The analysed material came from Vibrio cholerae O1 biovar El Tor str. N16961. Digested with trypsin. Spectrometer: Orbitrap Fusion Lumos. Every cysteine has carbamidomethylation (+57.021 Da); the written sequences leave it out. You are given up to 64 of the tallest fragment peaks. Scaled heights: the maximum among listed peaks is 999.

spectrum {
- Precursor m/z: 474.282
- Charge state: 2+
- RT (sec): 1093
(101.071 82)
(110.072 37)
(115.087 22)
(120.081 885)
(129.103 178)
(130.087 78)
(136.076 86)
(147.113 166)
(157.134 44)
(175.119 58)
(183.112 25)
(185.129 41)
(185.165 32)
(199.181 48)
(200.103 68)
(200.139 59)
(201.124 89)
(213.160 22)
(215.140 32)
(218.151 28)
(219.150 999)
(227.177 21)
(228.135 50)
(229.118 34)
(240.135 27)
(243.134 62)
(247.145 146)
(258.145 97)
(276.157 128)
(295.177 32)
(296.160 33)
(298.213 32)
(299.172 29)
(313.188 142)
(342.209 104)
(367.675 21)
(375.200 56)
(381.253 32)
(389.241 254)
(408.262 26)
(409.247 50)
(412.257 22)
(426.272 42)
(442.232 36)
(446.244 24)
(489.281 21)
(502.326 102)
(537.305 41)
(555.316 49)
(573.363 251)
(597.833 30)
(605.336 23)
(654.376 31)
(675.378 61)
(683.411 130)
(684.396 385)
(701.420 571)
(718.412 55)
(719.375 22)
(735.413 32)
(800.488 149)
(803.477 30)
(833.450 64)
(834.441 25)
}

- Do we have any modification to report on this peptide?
  No modification to report.

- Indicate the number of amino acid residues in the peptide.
  8 residues in total.

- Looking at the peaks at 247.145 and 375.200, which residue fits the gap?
  The observed gap, 128.055, agrees with the residue mass of glutamine (Q), 128.059.

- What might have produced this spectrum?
  FVQAILEK
Probability: 99%

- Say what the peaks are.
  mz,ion
101.071,immonium Q
120.081,immonium F
129.103,y1-18
130.087,y1-17
147.113,y1
157.134,internal AI-28
185.129,internal AI
199.181,internal IL-28
200.103,internal QA
200.139,internal VQ-28
215.140,internal LE-28
219.150,a2
227.177,internal IL
228.135,internal VQ
243.134,internal LE
247.145,b2
258.145,y2-18
276.157,y2
298.213,internal AIL
299.172,internal VQA
313.188,internal QAI
342.209,y6-18^2+
375.200,b3
389.241,y3
412.257,internal VQAI
426.272,internal QAIL
446.244,b4
502.326,y4
573.363,y5
683.411,y6-18
684.396,y6-17
701.420,y6
800.488,y7